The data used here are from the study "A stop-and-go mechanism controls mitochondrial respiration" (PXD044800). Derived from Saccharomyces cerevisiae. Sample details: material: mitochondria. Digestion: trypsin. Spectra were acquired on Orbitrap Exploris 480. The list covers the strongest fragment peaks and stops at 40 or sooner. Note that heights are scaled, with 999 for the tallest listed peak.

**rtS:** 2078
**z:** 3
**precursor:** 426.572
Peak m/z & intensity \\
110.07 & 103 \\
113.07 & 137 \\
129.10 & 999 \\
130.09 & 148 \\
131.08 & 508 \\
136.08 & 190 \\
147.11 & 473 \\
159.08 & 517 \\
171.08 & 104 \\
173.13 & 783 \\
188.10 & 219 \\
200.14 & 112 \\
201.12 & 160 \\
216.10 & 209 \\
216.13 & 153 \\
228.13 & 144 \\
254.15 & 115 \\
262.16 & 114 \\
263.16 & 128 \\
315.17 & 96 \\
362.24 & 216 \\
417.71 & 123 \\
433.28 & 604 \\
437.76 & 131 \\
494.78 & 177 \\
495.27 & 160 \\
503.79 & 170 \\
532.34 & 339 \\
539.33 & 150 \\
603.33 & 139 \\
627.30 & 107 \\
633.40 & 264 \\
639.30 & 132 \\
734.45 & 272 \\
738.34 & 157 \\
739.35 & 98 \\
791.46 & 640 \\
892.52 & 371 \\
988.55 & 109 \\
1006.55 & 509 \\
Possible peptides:
1) ASINTGTTVASKK	secure
PTMs: none | Molecular formula: C53H96N16O20 | Calculated monoisotopic mass: 1276.6987 Da | Bonds covered: 10 of 12 | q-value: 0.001 | Protein: MICOS complex subunit MIC60 (MIC60, P36112) | Position in protein: 18-30 | Protein's organism: Saccharomyces cerevisiae | Precursor neutral mass: 1276.694 Da | Termini: one end was not made by the enzyme | Residues the ladder does not order: A1-S2, S11-K12
Marked peaks: {"y1-H2O": 129.10, "y1-NH3": 130.09, "a2": 131.08, "y1": 147.11, "b2": 159.08, "internal SI-CO": 173.13, "internal NT-CO": 188.10, "internal IN-CO": 200.14, "internal SI": 201.12, "internal NT": 216.10, "internal SK": 216.13, "internal IN": 228.13, "b3-H2O": 254.15, "internal SIN": 315.17, "y3": 362.24, "y4": 433.28, "y9-H2O(2+)": 437.76, "y10-H2O(2+)": 494.78, "y10-NH3(2+)": 495.27, "y10(2+)": 503.79, "y5": 532.34, "b7-H2O": 627.30, "y6": 633.40, "y7": 734.45, "y8": 791.46, "y9": 892.52, "y10-H2O": 988.55, "y10": 1006.55}